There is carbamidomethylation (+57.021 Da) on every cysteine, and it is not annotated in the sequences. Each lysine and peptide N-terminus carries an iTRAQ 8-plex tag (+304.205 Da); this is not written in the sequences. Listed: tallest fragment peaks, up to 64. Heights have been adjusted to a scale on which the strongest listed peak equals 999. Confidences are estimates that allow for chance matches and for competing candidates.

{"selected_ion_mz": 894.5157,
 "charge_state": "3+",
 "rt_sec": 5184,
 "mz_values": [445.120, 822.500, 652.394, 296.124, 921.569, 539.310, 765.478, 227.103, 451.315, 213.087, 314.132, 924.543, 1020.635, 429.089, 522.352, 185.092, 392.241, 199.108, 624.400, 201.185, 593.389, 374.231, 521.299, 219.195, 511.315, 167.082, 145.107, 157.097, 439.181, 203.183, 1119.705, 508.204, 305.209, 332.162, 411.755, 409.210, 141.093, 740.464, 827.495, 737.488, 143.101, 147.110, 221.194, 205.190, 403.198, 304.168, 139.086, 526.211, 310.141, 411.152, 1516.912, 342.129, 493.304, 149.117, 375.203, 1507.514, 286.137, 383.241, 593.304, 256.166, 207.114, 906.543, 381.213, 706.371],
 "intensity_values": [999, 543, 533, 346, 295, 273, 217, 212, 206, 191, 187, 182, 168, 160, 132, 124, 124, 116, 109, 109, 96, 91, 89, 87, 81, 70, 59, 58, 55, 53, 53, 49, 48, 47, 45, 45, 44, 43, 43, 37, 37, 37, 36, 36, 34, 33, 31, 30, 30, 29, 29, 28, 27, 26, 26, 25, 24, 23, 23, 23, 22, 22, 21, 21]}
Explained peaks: 157.10: int. GV | 167.08: int. PS-H2O | 185.09: int. PS | 199.11: int. PE-CO | 213.09: int. PD | 227.10: int. PE | 256.17: int. GVV | 296.12: int. PES-H2O | 305.21: cleaved tag | 310.14: int. PDP | 314.13: int. PES | 332.16: int. PSF | 342.13: int. DPE | 392.24: b1+ | 403.20: int. PSFA | 409.21: int. VPDP | 439.18: int. PDPE | 451.32: y1+ | 511.32: a2+ | 521.30: b2-H2O+ | 522.35: y2+ | 526.21: int. PDPES | 539.31: b2+ | 593.39: y3+ | 624.40: a3+ | 652.39: b3+ | 737.49: a4+ | 740.46: y4+ | 765.48: b4+ | 822.50: b5+ | 827.50: y5+ | 921.57: b6+ | 924.54: y6+ | 1020.64: b7+ | 1119.71: b8+
First choice: SFLIGVVVPDPESLPSFAAK
Assignment confidence: 0.99
Mods: only the fixed ones
Calculated mass: 2680.5301 Da
Bond coverage: 14 of 19
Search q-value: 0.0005
From protein: Long-chain-fatty-acid--CoA ligase 5 (Acsl5, O88813)
Protein positions: 580-599
Measured neutral mass: 2680.525 Da
Order not fixed by the main ion series: P9-L14

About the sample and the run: Sample origin: Rattus rattus. Conditions of this sample: material: INS-1E insulinoma cells; strain: INS-1E. Enzymatic digestion was performed using trypsin. Mass spectrometer LTQ Orbitrap Velos, fragmentation HCD.